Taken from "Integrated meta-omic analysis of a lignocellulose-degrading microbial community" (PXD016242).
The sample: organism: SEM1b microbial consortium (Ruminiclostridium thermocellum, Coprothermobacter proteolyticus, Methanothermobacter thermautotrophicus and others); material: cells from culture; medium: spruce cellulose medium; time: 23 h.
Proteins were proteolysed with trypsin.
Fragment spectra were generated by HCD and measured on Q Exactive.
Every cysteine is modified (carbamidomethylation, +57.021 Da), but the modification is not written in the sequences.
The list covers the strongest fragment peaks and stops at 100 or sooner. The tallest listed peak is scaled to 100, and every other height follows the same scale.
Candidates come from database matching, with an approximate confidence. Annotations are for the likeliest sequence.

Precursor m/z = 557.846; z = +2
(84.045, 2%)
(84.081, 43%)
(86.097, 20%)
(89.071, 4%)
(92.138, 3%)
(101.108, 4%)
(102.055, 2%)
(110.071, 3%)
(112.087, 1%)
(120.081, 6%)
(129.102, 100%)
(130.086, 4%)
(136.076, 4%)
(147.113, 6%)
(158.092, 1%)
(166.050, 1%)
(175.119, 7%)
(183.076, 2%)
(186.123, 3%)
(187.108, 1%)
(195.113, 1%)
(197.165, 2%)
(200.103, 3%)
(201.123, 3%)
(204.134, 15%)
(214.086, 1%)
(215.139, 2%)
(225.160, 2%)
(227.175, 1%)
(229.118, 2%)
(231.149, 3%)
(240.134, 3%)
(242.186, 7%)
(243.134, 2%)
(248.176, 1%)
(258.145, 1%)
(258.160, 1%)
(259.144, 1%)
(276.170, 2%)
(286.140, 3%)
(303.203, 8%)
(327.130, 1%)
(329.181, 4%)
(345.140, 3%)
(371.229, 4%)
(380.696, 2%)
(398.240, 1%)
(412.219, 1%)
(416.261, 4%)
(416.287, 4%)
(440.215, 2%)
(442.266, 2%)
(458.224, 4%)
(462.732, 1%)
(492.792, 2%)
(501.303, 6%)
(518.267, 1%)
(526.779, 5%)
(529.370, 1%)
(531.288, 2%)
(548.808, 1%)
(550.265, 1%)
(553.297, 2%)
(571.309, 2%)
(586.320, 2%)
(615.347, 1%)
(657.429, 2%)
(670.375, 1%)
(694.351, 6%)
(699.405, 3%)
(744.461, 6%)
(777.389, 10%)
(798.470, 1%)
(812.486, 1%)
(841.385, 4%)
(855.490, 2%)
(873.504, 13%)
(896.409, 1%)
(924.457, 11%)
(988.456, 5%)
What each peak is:
ion	m/z
y1 +K	147.113
y2 +G	204.134
y3 +V	303.203
y4 +I	416.287
y5 +I	529.370
y7 +GA	657.429
y8 +S	744.461
y9 +E	873.504
y10++ +K	501.303
b2 +LK	242.186
b3 +E	371.229
b5++ +SG	258.145
b6 +A	586.320
b7 +I	699.405
b8 +I	812.486
y1-H2O	129.102
y1-NH3	130.086
y2-H2O	186.123
y2-NH3	187.108
y9-H2O	855.490
y10-NH3++	492.792
b2-NH3	225.160
int(SGAI)	329.181
int(ESGA)	345.140
imm E-H2O	84.045
imm K-NH3	84.081
imm L/I	86.097
imm K	101.108
imm E	102.055
First choice: LKESGAIIVGK
Estimated probability: 99%
Alternatives: none found
Mods: none
Elemental formula: C50H91N13O15
Explained intensity: 66%
Backbone bonds with an ion: 10 of 10
Protein match: Glutamyl-tRNA(Gln) amidotransferase subunit A (gatA, B5Y6V0)
Protein's organism: Coprothermobacter proteolyticus